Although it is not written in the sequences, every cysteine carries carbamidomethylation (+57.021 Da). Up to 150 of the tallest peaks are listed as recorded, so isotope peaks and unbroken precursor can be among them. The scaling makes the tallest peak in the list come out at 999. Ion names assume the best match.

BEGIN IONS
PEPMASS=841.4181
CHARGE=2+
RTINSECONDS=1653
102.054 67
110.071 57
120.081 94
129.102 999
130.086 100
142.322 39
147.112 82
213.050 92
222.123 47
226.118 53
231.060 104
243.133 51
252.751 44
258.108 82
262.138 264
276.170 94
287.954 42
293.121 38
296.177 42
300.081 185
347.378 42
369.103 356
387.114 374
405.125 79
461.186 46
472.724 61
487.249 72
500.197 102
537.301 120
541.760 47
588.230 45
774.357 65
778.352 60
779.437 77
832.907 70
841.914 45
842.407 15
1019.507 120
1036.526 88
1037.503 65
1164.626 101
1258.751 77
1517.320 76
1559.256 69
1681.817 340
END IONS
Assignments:
147.112 y1
262.138 y2
537.301 y4
779.437 y6
1036.526 y8
1164.626 y9
231.060 b2
405.125 b4
774.357 b7
129.102 y1-H2O
130.086 y1-NH3
1019.507 y8-NH3
213.050 b2-H2O
300.081 b3-H2O
387.114 b4-H2O
500.197 b5-H2O
832.907 prec-NH3²⁺
1681.817 prec
243.133 int EL
258.108 int QE
276.170 int FK
102.054 Imm-E
120.081 Imm-F
Best candidate: (fo)-SDSSLKQELEFKDK
Estimated confidence: 80%
Could also be: S(fo)DSSLKQELEFKDK - 10%
The peaks do not settle the modification site.
From protein: MvaT DNA-binding domain-containing protein (PA2667, Q9I0H1); Protein's organism: Pseudomonas aeruginosa

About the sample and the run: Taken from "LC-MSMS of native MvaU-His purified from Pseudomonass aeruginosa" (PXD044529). The material is from Pseudomonas aeruginosa PAO1. Experimental condition: strain: MPAO1 mvaU-His; material: purified MvaU-His protein (gel band). Digestion enzyme: trypsin. Instrument of acquisition: Q Exactive.